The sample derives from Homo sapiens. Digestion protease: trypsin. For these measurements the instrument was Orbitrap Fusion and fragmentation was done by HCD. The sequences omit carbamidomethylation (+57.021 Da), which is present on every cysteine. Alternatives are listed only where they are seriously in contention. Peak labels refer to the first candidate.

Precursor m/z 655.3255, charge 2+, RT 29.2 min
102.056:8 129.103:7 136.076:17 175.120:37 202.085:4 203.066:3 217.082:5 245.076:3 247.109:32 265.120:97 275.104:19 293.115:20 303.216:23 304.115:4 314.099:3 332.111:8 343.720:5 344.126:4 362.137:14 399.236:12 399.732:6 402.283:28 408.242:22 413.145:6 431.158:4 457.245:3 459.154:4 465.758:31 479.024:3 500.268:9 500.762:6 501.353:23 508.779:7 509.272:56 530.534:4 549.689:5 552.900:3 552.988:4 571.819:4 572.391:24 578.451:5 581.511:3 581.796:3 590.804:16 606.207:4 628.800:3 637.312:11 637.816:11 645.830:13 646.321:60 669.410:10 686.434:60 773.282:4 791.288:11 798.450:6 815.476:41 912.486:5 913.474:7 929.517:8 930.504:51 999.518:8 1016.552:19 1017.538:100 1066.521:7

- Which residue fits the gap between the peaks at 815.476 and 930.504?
  The observed gap, 115.028, agrees with the residue mass of asparagine (N) with deamidation, 115.027.

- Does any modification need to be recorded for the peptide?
  Yes. To be listed: deamidation on N4.

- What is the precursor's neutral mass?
  Evaluating 2 × (m/z − 1.00728) gives 1308.636 Da.

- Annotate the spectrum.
  102.056 [a1], 136.076 [immonium Y], 175.120 [y1], 203.066 [int(SN(deam))], 217.082 [int(N(deam)E-CO)], 245.076 [int(N(deam)E)], 265.120 [a2], 275.104 [b2-H2O], 293.115 [b2], 303.216 [y2], 314.099 [int(SN(deam)E-H2O)], 332.111 [int(SN(deam)E)], 343.720 [y6²⁺], 362.137 [b3-H2O], 399.236 [y7-H2O²⁺], 399.732 [y7-NH3²⁺], 402.283 [y3], 408.242 [y7²⁺], 457.245 [y8-NH3²⁺], 465.758 [y8²⁺], 500.268 [y9-H2O²⁺], 500.762 [y9-NH3²⁺], 501.353 [y4], 509.272 [y9²⁺], 572.391 [y5], 581.796 [y10-H2O²⁺], 590.804 [y10²⁺], 606.207 [b5-H2O], 646.321 [precursor-H2O²⁺], 669.410 [y6-NH3], 686.434 [y6], 791.288 [b7-H2O], 798.450 [y7-NH3], 815.476 [y7], 912.486 [y8-H2O], 913.474 [y8-NH3], 930.504 [y8], 999.518 [y9-H2O], 1017.538 [y9]

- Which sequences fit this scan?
  EYSN(deam)ENAVVKR [99%]

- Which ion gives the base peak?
  The peak at m/z 1017.538 is the ion y9, which here means the last 9 residues (SNENAVVKR), charge 1+.